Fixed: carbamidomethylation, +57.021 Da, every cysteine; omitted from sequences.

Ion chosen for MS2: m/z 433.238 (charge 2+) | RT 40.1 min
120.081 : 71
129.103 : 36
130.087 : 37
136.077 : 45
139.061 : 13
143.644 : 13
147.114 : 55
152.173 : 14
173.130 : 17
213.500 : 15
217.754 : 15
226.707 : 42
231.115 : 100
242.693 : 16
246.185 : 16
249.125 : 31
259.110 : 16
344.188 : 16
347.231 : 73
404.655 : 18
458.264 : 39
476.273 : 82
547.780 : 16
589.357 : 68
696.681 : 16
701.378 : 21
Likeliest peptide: EFLETVK (fairly high)
Matched intensity: 58%; Source protein: Core histone macro-H2A.2 (MACROH2A2, Q9P0M6); Residues: 240-246; Observed mass: 864.461 Da; Order not fixed by the main ion series: E1-F2
Ions assigned: 476.273 (y4); 347.231 (y3); 120.081 (imm(F)); 589.357 (y5); 147.114 (y1); 458.264 (y4-H2O); 130.087 (y1-NH3); 129.103 (y1-H2O); 249.125 (a2); 259.110 (b2-H2O); 246.185 (y2)

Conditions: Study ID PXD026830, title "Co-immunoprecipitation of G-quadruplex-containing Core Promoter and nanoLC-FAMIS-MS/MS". Material from Homo sapiens was analysed. Experimental condition: strain: HEK293T; material: nuclear extract; extract: pull-down with biotinylated G4-containing core promoter DNA; treatment: vehicle (DMSO). The protease here was trypsin. Instrument: Orbitrap Exploris 480, HCD.